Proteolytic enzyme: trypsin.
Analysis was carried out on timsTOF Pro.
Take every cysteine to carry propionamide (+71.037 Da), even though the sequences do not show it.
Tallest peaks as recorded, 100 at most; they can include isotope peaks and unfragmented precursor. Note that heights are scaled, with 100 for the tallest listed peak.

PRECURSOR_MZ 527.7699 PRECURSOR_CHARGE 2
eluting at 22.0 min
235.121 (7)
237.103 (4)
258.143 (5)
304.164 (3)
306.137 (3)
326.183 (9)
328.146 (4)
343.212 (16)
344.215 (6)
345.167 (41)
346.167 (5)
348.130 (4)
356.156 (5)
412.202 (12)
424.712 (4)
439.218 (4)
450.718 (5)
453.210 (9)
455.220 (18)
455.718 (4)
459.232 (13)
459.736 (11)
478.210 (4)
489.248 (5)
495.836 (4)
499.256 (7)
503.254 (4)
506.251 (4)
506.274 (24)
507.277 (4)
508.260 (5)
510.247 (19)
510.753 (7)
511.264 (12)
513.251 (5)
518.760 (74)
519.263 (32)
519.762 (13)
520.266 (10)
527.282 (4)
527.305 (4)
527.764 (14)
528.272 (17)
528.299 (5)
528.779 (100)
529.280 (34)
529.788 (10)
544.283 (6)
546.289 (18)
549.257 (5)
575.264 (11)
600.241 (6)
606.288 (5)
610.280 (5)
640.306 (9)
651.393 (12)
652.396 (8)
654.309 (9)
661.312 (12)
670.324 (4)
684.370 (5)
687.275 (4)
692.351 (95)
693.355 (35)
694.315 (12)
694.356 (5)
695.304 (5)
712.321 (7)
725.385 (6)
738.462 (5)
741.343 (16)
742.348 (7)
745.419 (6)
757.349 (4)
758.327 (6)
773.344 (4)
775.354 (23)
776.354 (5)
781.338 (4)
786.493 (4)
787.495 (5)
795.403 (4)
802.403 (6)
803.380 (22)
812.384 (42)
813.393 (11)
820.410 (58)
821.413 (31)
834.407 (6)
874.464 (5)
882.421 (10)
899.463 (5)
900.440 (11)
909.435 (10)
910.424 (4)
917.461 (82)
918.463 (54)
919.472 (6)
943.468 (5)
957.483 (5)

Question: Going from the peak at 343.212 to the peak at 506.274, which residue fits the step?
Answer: Peak-to-peak difference 163.062; matches tyrosine (Y), residue mass 163.063.

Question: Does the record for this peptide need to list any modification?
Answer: No modifications to list.

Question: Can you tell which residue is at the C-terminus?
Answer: Arginine, written R.

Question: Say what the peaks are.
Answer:
| m/z | ion |
|---|---|
| 343.212 | y(3) +PAR |
| 506.274 | y(4) +Y |
| 692.351 | y(5) +W |
| 820.410 | y(6) +Q |
| 917.461 | y(7) +P |
| 459.232 | y(7)++ |
| 235.121 | b(2) +HP |
| 549.257 | b(4) +QW |
| 712.321 | b(5) +Y |
| 326.183 | y(3)-NH3 |
| 489.248 | y(4)-NH3 |
| 803.380 | y(6)-NH3 |
| 900.440 | y(7)-NH3 |
| 450.718 | y(7)-NH3++ |
| 345.167 | b(3)-H2O |
| 694.315 | b(5)-H2O |
| 695.304 | b(5)-NH3 |
| 518.760 | p-H2O++ |
| 527.764 | p++ |
| 478.210 | int(QWY) |
| 575.264 | int(PQWY) |
| 344.215 | y(3) isotope |
| 459.736 | y(7)++ isotope |
| 507.277 | y(4) isotope |
| 519.263 | p-H2O++ isotope |
| 519.762 | p-H2O++ 2nd isotope |
| 520.266 | p-H2O++ 3rd isotope |
| 693.355 | y(5) isotope |
| 694.356 | y(5) 2nd isotope |
| 821.413 | y(6) isotope |
| 918.463 | y(7) isotope |
| 919.472 | y(7) 2nd isotope |

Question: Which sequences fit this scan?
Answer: {"HPQWYPAR": 0.99}

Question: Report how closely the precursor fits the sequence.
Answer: The calculated value is m/z 527.7645, and the resulting error is +10.2 ppm.

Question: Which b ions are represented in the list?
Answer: b2, b4 and b5.

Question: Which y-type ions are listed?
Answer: y3, y4, y5, y6 and y7.